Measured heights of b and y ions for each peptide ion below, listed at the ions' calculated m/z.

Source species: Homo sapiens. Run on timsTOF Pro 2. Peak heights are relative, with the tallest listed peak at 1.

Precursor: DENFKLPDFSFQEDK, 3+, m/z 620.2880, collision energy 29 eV
* 245.08 (0.534) <b2>
* 262.14 (0.352) <y2>
* 359.12 (0.423) <b3>
* 506.19 (0.427) <b4>
* 519.24 (0.280) <y4>
* 553.76 (0.727) <b9++>
* 556.75 (0.541) <y9++>
* 634.28 (0.381) <b5>
* 666.31 (0.401) <y5>
* 747.37 (0.349) <b6>
* 750.87 (0.186) <y12++>
* 753.34 (1.000) <y6>
* 807.89 (0.688) <y13++>
* 844.42 (0.323) <b7>
* 872.41 (0.368) <y14++>
* 900.41 (0.358) <y7>
* 959.45 (0.368) <b8>
* 1015.44 (0.384) <y8>
* 1106.52 (0.332) <b9>
* 1112.49 (0.313) <y9>
* 1225.57 (0.147) <y10>

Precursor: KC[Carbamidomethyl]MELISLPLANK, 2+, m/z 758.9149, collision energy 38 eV
* 261.16 (0.967) <y2>
* 542.33 (0.588) <y5>
* 549.22 (0.850) <b4>
* 655.41 (0.751) <y6>
* 662.30 (0.739) <b5>
* 742.45 (1.000) <y7>
* 775.38 (0.353) <b6>
* 855.53 (0.824) <y8>
* 862.42 (0.418) <b7>
* 975.50 (0.503) <b8>
* 1228.70 (0.732) <y11>
* 1256.67 (0.216) <b11>
* 1388.73 (0.458) <y12>

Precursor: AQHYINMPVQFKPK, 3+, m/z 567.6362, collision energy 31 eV
* 244.17 (0.322) <y2>
* 337.16 (0.536) <b3>
* 422.26 (0.625) <y7++>
* 429.70 (1.000) <b7++>
* 478.23 (0.663) <b8++>
* 487.78 (0.820) <y8++>
* 500.23 (0.386) <b4>
* 519.33 (0.389) <y4>
* 613.31 (0.438) <b5>
* 647.39 (0.532) <y5>
* 727.35 (0.270) <b6>
* 746.46 (0.412) <y6>
* 751.40 (0.607) <y12++>
* 843.51 (0.730) <y7>
* 858.39 (0.925) <b7>
* 1182.57 (0.146) <b10>

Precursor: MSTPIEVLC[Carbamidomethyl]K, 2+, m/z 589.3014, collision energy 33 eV
* 307.14 (0.536) <y2>
* 519.30 (0.386) <y4>
* 648.34 (0.292) <y5>
* 761.42 (0.487) <y6>
* 858.48 (1.000) <y7>
* 959.52 (0.333) <y8>
* 1046.56 (0.322) <y9>

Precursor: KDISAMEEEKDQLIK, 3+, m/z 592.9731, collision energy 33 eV
* 260.20 (0.364) <y2>
* 357.21 (0.859) <b3>
* 437.26 (0.411) <y7++>
* 501.34 (0.407) <y4>
* 515.28 (0.382) <b5>
* 517.23 (0.442) <b9++>
* 566.30 (0.574) <y9++>
* 581.28 (1.000) <b10++>
* 616.37 (0.461) <y5>
* 638.79 (0.715) <b11++>
* 646.32 (0.511) <b6>
* 710.85 (0.665) <y12++>
* 744.46 (0.345) <y6>
* 759.36 (0.451) <b13++>
* 767.40 (0.461) <y13++>
* 775.37 (0.279) <b7>
* 815.90 (0.426) <b14++>
* 824.91 (0.411) <y14++>
* 873.50 (0.298) <y7>
* 904.41 (0.310) <b8>
* 1002.55 (0.499) <y8>
* 1033.45 (0.270) <b9>
* 1131.59 (0.310) <y9>
* 1161.55 (0.339) <b10>
* 1262.63 (0.292) <y10>

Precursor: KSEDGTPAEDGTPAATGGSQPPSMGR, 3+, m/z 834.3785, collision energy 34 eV
* 232.14 (0.268) <y2>
* 322.66 (0.314) <y6++>
* 363.18 (0.280) <y3>
* 458.72 (0.905) <y9++>
* 460.20 (0.452) <b4>
* 487.23 (0.465) <y10++>
* 537.75 (0.861) <y11++>
* 544.23 (0.219) <b11++>
* 547.27 (0.342) <y5>
* 573.27 (0.652) <y12++>
* 594.75 (0.452) <b12++>
* 618.27 (0.292) <b6>
* 643.28 (0.397) <b13++>
* 644.32 (1.000) <y6>
* 657.32 (0.471) <y14++>
* 678.80 (0.366) <b14++>
* 714.32 (0.575) <b15++>
* 715.33 (0.622) <b7>
* 736.35 (0.422) <y16++>
* 764.84 (0.461) <b16++>
* 772.38 (0.317) <y7>
* 793.86 (0.474) <y17++>
* 821.86 (0.425) <b18++>
* 859.41 (0.446) <y8>
* 865.38 (0.354) <b19++>
* 915.41 (0.302) <b9>
* 916.43 (0.366) <y9>
* 929.41 (0.794) <b20++>
* 942.43 (0.440) <y20++>
* 973.45 (0.277) <y10>
* 1030.43 (0.317) <b10>
* 1074.50 (0.351) <y11>
* 1087.45 (0.163) <b11>
* 1188.50 (0.286) <b12>
* 1313.63 (0.191) <y14>
* 1528.68 (0.437) <b16>

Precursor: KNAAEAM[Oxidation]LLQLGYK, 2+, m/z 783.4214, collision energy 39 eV
* 367.20 (0.166) <y3>
* 385.22 (0.537) <b4>
* 480.28 (1.000) <y4>
* 514.26 (0.486) <b5>
* 585.30 (0.600) <b6>
* 608.34 (0.509) <y5>
* 721.42 (0.680) <y6>
* 834.51 (0.223) <y7>
* 845.42 (0.463) <b8>
* 958.50 (0.634) <b9>
* 1052.58 (0.371) <y9>

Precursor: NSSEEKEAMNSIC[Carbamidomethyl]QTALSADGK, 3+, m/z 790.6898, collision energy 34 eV
* 202.08 (0.326) <b2>
* 319.16 (0.430) <y3>
* 390.20 (0.354) <y4>
* 418.16 (0.201) <b4>
* 438.19 (0.260) <b8++>
* 445.73 (0.252) <y9++>
* 477.23 (1.000) <y5>
* 503.71 (0.383) <b9++>
* 525.75 (0.506) <y10++>
* 547.20 (0.289) <b5>
* 560.73 (0.412) <b10++>
* 582.29 (0.342) <y11++>
* 590.31 (0.068) <y6>
* 604.25 (0.492) <b11++>
* 625.81 (0.551) <y12++>
* 660.79 (0.227) <b12++>
* 661.35 (0.414) <y7>
* 675.29 (0.270) <b6>
* 682.83 (0.201) <y13++>
* 740.81 (0.305) <b13++>
* 748.35 (0.348) <y14++>
* 762.40 (0.557) <y8>
* 804.34 (0.211) <b7>
* 804.84 (0.389) <b14++>
* 848.39 (0.129) <y16++>
* 855.36 (0.490) <b15++>
* 875.37 (0.398) <b8>
* 890.46 (0.332) <y9>
* 947.42 (0.303) <b17++>
* 976.96 (0.207) <y18++>
* 1006.41 (0.158) <b9>
* 1041.48 (0.137) <y19++>
* 1050.49 (0.590) <y10>
* 1084.99 (0.240) <y20++>
* 1120.46 (0.064) <b10>
* 1163.57 (0.303) <y11>
* 1207.49 (0.215) <b11>
* 1320.57 (0.209) <b12>